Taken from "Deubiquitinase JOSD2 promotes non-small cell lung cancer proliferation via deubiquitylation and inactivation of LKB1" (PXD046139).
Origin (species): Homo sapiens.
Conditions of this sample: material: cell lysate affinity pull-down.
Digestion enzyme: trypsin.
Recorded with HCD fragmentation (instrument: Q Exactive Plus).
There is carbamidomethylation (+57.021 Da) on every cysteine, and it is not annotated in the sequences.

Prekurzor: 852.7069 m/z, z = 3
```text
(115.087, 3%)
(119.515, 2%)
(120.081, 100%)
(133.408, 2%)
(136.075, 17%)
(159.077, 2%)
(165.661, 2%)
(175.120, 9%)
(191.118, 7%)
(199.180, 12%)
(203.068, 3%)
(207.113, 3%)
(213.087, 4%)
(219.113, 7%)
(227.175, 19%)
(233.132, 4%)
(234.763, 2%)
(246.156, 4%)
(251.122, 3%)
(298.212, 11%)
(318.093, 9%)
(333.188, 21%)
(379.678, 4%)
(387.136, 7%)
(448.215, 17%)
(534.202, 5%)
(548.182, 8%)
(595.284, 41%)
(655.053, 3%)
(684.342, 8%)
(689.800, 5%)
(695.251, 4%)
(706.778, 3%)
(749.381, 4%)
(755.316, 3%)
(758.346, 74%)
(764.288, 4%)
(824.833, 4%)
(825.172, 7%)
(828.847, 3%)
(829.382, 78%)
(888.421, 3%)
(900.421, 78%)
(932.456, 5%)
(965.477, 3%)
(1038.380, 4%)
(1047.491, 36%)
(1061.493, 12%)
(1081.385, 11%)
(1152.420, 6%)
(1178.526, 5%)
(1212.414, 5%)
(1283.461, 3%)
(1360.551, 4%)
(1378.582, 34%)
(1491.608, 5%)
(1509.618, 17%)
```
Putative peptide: unassigned